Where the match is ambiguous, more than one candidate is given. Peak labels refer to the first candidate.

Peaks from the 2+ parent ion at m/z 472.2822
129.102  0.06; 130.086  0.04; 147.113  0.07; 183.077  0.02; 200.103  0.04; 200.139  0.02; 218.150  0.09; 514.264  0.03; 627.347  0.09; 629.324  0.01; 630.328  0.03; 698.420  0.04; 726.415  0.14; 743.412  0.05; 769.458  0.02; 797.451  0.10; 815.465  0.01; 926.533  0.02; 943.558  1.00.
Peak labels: 147.113 [y1], 218.150 [y2], 514.264 [b4], 627.347 [b5], 726.415 [b6], 797.451 [b7], 129.102 [y1-H2O], 130.086 [y1-NH3], 200.139 [y2-H2O], 698.420 [a6], 769.458 [a7], 943.558 [prec]
Sequences that fit:
  RVEELVAK: 99%
Molecular formula: C41H74N12O13
Precursor mass error: +0.0 ppm
Intensity explained: 91%
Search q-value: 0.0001
Protein: Arginine and glutamate-rich protein 1 (ARGLU1, Q9NWB6)
Protein's organism: Homo sapiens
Measured neutral mass: 942.550 Da
Residues whose order the peaks leave open: R1-E4

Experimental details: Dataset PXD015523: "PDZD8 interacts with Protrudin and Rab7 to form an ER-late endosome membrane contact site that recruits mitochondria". In terms of species, the sample is from Homo sapiens. Recorded for this sample: strain: HCT116; material: cells; treatment: DSP crosslinking; extract: immunoprecipitation, on-bead tryptic digest. Digestion was done with trypsin. Spectrometer: Q Exactive Plus. Note that fragments of known charge are reported as if singly charged.